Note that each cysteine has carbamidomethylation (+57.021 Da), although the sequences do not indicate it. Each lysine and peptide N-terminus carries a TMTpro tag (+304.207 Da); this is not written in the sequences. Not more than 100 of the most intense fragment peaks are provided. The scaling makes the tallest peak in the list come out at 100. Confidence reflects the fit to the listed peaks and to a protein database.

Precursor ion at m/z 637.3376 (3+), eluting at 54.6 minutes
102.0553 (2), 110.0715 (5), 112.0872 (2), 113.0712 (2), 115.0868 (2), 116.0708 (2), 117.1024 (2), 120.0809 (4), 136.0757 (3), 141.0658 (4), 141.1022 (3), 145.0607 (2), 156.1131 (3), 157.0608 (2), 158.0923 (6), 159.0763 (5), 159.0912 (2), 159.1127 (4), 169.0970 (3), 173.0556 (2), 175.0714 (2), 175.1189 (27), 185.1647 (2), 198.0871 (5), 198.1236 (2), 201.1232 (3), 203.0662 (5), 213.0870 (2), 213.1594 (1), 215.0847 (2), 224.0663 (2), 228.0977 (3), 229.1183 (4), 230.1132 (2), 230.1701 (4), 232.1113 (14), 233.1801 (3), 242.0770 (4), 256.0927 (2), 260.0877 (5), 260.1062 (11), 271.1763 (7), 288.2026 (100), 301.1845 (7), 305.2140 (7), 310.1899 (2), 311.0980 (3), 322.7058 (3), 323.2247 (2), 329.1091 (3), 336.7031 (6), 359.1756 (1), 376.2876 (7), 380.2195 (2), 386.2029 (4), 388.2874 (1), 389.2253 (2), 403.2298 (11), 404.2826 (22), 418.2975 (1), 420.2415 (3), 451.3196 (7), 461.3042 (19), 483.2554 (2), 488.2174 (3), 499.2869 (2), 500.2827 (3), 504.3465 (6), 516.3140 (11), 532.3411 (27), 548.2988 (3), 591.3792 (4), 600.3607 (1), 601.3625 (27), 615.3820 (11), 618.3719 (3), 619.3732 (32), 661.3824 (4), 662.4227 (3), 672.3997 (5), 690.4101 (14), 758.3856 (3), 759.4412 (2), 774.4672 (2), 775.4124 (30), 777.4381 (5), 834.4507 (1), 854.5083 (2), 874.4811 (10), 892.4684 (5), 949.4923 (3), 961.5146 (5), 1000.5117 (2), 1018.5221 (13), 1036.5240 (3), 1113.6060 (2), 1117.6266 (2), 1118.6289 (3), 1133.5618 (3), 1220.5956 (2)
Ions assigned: 175.12: y1 | 288.20: y2 | 403.23: y3 | 516.31: y4 | 615.38: y5 | 775.41: y6 | 874.48: y7 | 961.51: y8 | 1133.56: y10 | 1220.60: y11 | 404.28: b1 | 461.30: b2 | 532.34: b3 | 619.37: b4 | 690.41: b5 | 777.44: b6 | 892.47: b7 | 949.49: b8 | 1036.52: b9 | 158.09: y1-NH3 | 271.18: y2-NH3 | 386.20: y3-NH3 | 499.29: y4-NH3 | 758.39: y6-NH3 | 601.36: b4-H2O | 672.40: b5-H2O | 376.29: a1 | 504.35: a3 | 591.38: a4 | 141.07: int(AS-H2O) | 145.06: int(GS) | 159.08: int(AS) | 173.06: int(DG) | 175.07: int(SD-CO) | 185.16: int(VL-CO) | 201.12: int(LD-CO) | 203.07: int(SD) | 213.16: int(VL) | 229.12: int(LD) | 230.11: int(ASA) | 232.11: int(VC-CO) | 242.08: int(SDG-H2O) | 260.09: int(SDG) | 260.11: int(VC) | 359.18: int(VCV) | 488.22: int(CVLD) | 112.09: R-NH3 immonium | 305.21: cleaved tag
Best match: VGASASDGSVCVLDLR
Certainty: very high
Other candidates: none in contention
Formula: C73[13C]7H137N21[15N]2O28S | Theoretical neutral mass: 1908.9900 Da | Intensity explained: 77% | Bonds covered: 15 of 15 | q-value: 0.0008 | Measured neutral mass: 1908.991 Da | Order not shown by the fragments: none

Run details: The sample under study is from Homo sapiens. Sample conditions: strain: PC3; fraction: 7. Digestion of the proteins employed trypsin. The measurements used Q Exactive as the mass spectrometer and HCD for fragmentation.